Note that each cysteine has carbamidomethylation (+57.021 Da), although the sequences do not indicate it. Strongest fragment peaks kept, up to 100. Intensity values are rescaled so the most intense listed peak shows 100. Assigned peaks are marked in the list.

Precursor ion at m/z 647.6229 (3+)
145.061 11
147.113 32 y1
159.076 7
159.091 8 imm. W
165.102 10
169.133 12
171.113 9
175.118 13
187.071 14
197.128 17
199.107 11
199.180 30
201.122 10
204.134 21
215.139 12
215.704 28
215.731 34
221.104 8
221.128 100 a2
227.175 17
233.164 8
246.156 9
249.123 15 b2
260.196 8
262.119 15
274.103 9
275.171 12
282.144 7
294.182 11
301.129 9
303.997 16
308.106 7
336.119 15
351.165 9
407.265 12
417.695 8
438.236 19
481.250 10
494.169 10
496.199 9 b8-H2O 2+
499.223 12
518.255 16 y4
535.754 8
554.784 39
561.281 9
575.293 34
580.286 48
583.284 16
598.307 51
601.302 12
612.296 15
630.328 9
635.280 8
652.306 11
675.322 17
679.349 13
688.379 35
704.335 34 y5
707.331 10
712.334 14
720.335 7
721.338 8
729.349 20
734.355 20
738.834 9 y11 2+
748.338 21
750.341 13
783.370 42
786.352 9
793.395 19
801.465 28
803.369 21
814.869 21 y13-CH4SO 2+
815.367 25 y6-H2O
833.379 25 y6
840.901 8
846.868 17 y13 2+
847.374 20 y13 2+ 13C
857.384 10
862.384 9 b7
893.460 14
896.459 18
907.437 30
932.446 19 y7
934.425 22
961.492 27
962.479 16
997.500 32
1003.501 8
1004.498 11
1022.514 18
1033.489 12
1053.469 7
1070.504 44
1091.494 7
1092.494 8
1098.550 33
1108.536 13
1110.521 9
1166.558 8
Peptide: TFTDHM(ox)LM(ox)VEWNQEK
Est. probability: 0.99
Modifications: oxidation on M6 and oxidation on M8
Monoisotopic mass: 1939.8444 Da
Precursor mass error: +1.3 ppm
Bonds covered: 8 of 14
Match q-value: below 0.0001
Source protein: Branched-chain-amino-acid aminotransferase, mitochondrial (BCAT2, Q5EA40)
Residues: 60-74
Species: Bos taurus
Probable second peptide in the scan: VPTTLAEYCIK, charge 2, m/z 647.84; its peaks: b2 197.128, y2 260.196, y5 712.334, y6 783.370, y7 896.459, y8 997.500, y9 1098.550

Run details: The sample is from Bos taurus. Sample conditions: material: testes parenchyma. Peptides were generated by digestion with trypsin. Fragmentation by HCD; spectra measured on Q Exactive.